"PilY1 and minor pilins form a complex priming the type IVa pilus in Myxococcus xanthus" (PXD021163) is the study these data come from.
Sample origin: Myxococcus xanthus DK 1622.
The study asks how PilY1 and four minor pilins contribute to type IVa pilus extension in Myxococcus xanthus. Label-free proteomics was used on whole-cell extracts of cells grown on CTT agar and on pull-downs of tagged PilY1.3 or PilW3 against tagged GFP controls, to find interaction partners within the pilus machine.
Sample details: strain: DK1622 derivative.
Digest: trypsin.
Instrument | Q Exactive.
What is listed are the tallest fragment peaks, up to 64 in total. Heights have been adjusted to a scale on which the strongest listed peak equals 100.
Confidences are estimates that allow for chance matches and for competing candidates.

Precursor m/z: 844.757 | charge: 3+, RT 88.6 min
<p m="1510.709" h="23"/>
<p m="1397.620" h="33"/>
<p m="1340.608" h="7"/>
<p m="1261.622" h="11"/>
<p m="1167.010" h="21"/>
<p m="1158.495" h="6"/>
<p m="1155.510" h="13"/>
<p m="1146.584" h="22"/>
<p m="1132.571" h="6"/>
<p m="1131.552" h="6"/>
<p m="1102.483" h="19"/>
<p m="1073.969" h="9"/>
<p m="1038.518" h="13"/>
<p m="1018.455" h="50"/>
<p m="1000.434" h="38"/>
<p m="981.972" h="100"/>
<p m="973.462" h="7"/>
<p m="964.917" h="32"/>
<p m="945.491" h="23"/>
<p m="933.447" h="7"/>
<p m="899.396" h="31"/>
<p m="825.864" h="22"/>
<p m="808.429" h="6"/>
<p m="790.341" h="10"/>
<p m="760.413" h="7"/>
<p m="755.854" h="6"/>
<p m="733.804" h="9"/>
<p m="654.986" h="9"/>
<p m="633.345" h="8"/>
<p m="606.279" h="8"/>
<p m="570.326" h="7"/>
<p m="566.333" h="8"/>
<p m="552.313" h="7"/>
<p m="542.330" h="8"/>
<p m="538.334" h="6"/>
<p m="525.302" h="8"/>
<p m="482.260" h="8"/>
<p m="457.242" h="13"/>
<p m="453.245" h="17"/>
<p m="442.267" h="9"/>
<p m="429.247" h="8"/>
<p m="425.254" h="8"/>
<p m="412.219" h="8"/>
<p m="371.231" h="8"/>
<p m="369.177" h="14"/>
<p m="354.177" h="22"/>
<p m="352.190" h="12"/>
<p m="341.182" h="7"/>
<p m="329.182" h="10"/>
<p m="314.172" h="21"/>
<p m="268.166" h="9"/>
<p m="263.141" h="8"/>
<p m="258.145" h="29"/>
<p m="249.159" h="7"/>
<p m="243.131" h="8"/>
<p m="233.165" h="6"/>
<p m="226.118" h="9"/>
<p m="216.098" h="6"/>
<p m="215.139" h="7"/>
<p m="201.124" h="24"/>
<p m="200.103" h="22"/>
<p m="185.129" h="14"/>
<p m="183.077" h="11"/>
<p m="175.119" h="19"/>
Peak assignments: y18²⁺ at 981.972, y7 at 1018.455, y12 at 1397.620, int(SGL) at 258.145, y13 at 1510.709, int(PGAQ) at 354.177, b2 at 200.103, y1 at 175.119, int(PGAQV) at 453.245, y8 at 1155.510, y19²⁺ at 1038.518, b5 at 457.242, b2-NH3 at 183.077, int(LPG) at 268.166, int(PGA) at 226.118, a5 at 429.247, y4 at 606.279, int(PGAQVL) at 566.333, int(SGLL) at 371.231, a6 at 542.330, y18-NH3²⁺ at 973.462, b6 at 570.326, b6-H2O at 552.313, y17²⁺ at 933.447, y11 at 1340.608, int(QS) at 216.098, y13²⁺ at 755.854
Plausible peptides:
#1 AQSGLLPGAQVLGGGAHPWEMNWR | 90%
Modified residues: none; Calculated monoisotopic mass: 2531.2492 Da; Intensity explained: 49%; Bond coverage: 11 of 23; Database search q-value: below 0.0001; Protein: Peptidase, M20 (Glutamate carboxypeptidase) family (MXAN_6011, Q1CZM7); Stretches of unproven order: A1-Q2, S3-L5, G8-V11, G14-A16, P18-E20, M21-W23